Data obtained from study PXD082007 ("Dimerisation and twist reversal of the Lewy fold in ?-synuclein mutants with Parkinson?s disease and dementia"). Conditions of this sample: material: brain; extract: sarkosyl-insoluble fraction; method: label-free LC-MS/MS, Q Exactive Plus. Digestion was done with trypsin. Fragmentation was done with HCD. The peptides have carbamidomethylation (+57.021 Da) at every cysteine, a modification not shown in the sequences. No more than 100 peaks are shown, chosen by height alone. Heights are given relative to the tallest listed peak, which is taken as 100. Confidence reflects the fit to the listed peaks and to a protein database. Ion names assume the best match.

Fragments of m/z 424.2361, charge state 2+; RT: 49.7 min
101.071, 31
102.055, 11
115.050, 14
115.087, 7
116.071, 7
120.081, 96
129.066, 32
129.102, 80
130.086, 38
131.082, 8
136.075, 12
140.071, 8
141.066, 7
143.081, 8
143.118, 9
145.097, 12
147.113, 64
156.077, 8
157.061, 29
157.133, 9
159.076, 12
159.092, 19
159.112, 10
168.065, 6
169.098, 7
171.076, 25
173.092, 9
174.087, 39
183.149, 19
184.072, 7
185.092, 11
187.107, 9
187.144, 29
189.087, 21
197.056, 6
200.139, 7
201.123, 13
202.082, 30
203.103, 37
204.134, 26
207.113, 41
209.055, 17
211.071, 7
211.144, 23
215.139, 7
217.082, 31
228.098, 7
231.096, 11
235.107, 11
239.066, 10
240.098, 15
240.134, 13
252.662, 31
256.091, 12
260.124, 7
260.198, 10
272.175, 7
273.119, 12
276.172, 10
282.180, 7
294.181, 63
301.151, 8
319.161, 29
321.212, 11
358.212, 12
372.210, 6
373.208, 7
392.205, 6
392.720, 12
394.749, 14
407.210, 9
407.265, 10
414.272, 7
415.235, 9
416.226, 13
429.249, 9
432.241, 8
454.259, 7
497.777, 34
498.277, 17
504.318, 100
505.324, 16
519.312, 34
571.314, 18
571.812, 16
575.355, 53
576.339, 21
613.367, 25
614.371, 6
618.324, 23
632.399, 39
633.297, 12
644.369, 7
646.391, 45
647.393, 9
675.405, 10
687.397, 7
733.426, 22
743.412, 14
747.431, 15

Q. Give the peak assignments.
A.
y4+	504.318
imm(F)	120.081
y1-H2O+	129.102
y1+	147.113
y2+	294.181
y5+	575.355
y6+	646.391
a2+	174.087
y1-NH3+	130.086
y4++	252.662
b2+	202.082
y7+	733.426
y4+ iso1	505.324
internal AAP	240.134
y7-H2O++	358.212
b3-NH3+	256.091
b3+	273.119
y2-H2O+	276.172
y3+	407.265
y6+ iso1	647.393
precursor-H2O++	415.235
internal APIF	429.249
internal API	282.180
b2-H2O+	184.072

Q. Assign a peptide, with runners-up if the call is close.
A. NSAAPIFK (99%)

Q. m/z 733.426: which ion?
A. That's y7+ at m/z 733.426, in other words the last 7 residues (SAAPIFK), charge 1+.